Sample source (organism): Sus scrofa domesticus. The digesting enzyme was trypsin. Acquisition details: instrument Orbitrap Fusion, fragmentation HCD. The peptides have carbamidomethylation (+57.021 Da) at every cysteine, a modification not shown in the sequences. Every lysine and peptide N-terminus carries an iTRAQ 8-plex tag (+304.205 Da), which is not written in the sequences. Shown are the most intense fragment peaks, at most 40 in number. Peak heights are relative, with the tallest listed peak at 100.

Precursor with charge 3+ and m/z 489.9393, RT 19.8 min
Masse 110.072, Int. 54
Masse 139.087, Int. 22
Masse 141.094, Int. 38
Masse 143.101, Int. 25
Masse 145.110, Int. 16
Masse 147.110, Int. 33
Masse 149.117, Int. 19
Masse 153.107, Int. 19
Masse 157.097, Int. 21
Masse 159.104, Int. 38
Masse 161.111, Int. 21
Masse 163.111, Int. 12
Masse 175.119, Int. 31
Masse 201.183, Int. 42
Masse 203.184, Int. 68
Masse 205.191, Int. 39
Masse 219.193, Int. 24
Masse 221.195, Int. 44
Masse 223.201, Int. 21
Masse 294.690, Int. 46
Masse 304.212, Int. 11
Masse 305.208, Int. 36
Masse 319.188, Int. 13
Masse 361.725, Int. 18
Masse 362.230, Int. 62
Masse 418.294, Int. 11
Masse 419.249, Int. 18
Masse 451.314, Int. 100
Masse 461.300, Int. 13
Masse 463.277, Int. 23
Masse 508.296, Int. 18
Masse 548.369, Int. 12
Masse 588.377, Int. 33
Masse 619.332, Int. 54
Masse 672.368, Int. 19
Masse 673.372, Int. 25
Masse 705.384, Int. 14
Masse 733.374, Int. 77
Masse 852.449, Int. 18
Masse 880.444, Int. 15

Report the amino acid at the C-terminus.
Lysine (K).

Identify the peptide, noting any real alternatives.
GEQNFHK
Posterior probability: 95%
Competing matches: none in contention

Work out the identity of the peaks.
y(1) at 451.31, y(2) at 588.38, y(2)++ at 294.69, b(1) at 362.23, b(3) at 619.33, b(4) at 733.37, b(5) at 880.44, a(2) at 463.28, a(4) at 705.38, a(5) at 852.45, H immonium at 110.07